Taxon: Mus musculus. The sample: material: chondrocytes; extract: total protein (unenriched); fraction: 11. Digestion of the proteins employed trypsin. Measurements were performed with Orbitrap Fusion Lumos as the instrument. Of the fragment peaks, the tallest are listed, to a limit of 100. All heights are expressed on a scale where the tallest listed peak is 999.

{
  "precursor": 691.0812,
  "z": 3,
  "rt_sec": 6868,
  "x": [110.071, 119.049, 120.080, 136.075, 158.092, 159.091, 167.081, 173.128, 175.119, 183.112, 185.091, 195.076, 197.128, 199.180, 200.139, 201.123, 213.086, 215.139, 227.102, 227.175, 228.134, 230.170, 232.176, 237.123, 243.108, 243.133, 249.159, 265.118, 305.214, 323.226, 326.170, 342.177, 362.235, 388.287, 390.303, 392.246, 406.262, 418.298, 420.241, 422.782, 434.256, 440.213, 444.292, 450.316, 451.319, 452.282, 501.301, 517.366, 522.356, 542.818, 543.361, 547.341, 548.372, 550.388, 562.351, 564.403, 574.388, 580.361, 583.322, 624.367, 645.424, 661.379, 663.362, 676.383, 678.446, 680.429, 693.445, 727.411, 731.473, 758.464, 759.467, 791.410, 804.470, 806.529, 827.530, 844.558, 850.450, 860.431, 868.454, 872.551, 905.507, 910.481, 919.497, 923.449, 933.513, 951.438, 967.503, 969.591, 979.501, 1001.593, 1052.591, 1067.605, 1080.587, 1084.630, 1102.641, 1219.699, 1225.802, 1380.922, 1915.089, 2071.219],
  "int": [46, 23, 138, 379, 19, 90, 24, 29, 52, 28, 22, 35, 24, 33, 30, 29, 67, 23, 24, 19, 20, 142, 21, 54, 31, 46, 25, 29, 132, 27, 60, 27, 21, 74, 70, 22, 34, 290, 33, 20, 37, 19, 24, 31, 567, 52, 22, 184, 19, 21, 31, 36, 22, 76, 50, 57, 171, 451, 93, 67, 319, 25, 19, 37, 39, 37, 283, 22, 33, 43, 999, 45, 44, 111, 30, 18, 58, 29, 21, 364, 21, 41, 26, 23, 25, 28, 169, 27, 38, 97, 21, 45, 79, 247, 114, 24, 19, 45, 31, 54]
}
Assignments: 759.467 -> b5 | 451.319 -> y1 | 580.361 -> y2 | 136.075 -> imm. Y | 872.551 -> b6 | 645.424 -> b4 | 418.298 -> b1 | 693.445 -> y3 | 1084.630 -> b8-H2O | 517.366 -> b2 | 574.388 -> b3 | 305.214 -> tag ion | 1102.641 -> b8 | 806.529 -> y4 | 1001.593 -> b7 | 390.303 -> a1 | 237.123 -> int(TY-CO) | 2071.219 -> p | 562.351 -> y2-H2O | 243.133 -> int(IE) | 731.473 -> a5 | 199.180 -> int(LL-CO) | 243.108 -> int(GAN) | 200.139 -> int(NI-CO) | 265.118 -> int(TY) | 342.177 -> int(VGAN) | 969.591 -> y5 | 215.139 -> int(IE-CO) | 228.134 -> int(NI) | 227.175 -> int(LL) | 844.558 -> a6
Likeliest peptide: [TMTpro]-IVGANIETYLLEK[TMTpro]
Estimated probability: 99%
Modified residues: a TMTpro tag on the N-terminus and a TMTpro tag on K13
Elemental formula: C83[13C]14H161N17[15N]4O27
Calculated monoisotopic mass: 2070.2222 Da
Explained intensity: 65%
Backbone bonds with an ion: 12 of 12
Specificity: one end was not made by the enzyme